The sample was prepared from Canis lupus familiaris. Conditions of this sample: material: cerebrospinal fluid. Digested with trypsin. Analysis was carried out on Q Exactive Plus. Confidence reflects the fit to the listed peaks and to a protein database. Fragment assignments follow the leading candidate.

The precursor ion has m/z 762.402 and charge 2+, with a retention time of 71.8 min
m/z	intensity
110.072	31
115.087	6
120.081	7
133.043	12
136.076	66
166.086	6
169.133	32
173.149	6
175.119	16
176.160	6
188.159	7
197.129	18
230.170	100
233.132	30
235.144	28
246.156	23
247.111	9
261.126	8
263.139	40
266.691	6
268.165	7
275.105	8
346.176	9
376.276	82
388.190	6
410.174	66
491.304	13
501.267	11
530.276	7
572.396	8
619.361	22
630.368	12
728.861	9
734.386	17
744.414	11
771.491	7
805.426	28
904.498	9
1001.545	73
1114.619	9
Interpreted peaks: intact tag (230.170); y1 (376.276); y7 (1001.545); imm(Y) (136.076); b3 (410.174); b2 (263.139); internal PV-28 (169.133); internal M[Oxidation]L-28 (233.132); a2 (235.144); y5 (805.426); y3 (619.361); internal PV (197.129); y4 (734.386); y2 (491.304); y6 (904.498); b3-64 (346.176); internal VM[Oxidation] (247.111); internal M[Oxidation]L (261.126); internal PVA (268.165)
Best hit: YVM[Oxidation]LPVADQDK[TMT6plex] [99%]
Modified residues: oxidation on M3 and a TMT 6/10/11-plex tag on K11
Elemental formula: C65[13C]4H111N14[15N]O21S
Intensity explained: 75%
Backbone bonds with an ion: 9 of 10
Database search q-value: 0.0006